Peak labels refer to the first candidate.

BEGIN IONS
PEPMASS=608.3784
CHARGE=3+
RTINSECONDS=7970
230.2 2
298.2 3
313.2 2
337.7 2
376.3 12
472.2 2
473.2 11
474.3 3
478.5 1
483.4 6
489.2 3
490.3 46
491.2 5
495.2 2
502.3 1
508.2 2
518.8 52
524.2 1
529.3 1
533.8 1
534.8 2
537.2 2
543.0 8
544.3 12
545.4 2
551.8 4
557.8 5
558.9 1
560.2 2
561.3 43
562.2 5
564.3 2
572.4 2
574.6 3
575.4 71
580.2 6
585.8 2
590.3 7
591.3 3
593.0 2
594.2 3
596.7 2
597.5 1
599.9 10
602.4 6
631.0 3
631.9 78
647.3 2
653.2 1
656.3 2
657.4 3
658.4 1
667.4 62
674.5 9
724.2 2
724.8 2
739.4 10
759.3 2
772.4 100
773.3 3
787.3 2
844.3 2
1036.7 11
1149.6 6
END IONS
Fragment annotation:
y1 +K[TMT6plex]: 376.3
y2 +N: 490.3
y3 +A: 561.3
y4 +L: 674.5
y4²⁺: 337.7
y8²⁺: 543.0
b4: 739.4
b6²⁺ +PE: 483.4
b7 +A: 1036.7
b7²⁺: 518.8
b8 +L: 1149.6
b8²⁺: 575.4
b9²⁺ +L: 631.9
b10²⁺ +A: 667.4
y2-NH3: 473.2
y3-NH3: 544.3
y4-NH3: 657.4
y9-H2O²⁺: 590.3
precursor-H2O³⁺: 602.4
y2 M+1: 491.2
y3-NH3 M+1: 545.4
y3 M+1: 562.2
y4-NH3 M+1: 658.4
Putative peptide: [TMT6plex]-LWPLPEALLANK[TMT6plex]
Confidence in the match: 0.99
Monoisotopic mass: 1822.1122 Da | Mass error: +0.6 ppm | Backbone bonds with an ion: 7 of 11 | Protein: Tbl3 protein (Tbl3, A0JLN6) | Position in protein: 116-127 | Organism: Mus musculus | Residues the ladder does not order: L1-L4, P5-E6

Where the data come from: Sample source (organism): Mus musculus. Digested with trypsin. These are CID spectra acquired on Orbitrap Fusion Lumos. Expect fragment mass errors of up to 0.5 m/z.